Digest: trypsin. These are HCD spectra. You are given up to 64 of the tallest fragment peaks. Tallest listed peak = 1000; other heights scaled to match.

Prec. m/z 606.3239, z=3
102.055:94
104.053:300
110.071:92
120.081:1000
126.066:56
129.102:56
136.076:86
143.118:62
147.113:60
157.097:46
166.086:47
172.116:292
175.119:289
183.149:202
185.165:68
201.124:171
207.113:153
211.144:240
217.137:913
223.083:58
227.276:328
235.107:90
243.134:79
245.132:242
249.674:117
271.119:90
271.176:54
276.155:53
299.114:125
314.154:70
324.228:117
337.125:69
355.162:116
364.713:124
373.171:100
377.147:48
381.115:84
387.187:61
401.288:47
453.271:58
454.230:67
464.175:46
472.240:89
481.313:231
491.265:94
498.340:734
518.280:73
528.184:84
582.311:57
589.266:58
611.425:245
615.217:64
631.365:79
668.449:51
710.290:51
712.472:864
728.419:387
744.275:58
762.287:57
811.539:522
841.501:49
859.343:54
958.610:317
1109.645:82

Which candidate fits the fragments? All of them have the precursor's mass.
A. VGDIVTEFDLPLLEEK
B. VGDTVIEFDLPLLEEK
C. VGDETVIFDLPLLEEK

Answer B: VGDTVIEFDLPLLEEK. Ion matches (b and y): 8 for A, 10 for B and 8 for C.

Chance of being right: 99%
Annotated peaks: 102.055 = Imm-E; 120.081 = Imm-F; 129.102 = a2+; 147.113 = y1+; 157.097 = b2+; 276.155 = y2+; 324.228 = internal LPL; 355.162 = b4-H2O+; 364.713 = y6++; 373.171 = b4+; 387.187 = y3-H2O+; 453.271 = internal PLLE; 454.230 = b5-H2O+; 472.240 = b5+; 518.280 = y4+; 582.311 = internal PLLEE; 631.365 = y5+; 728.419 = y6+; 841.501 = y7+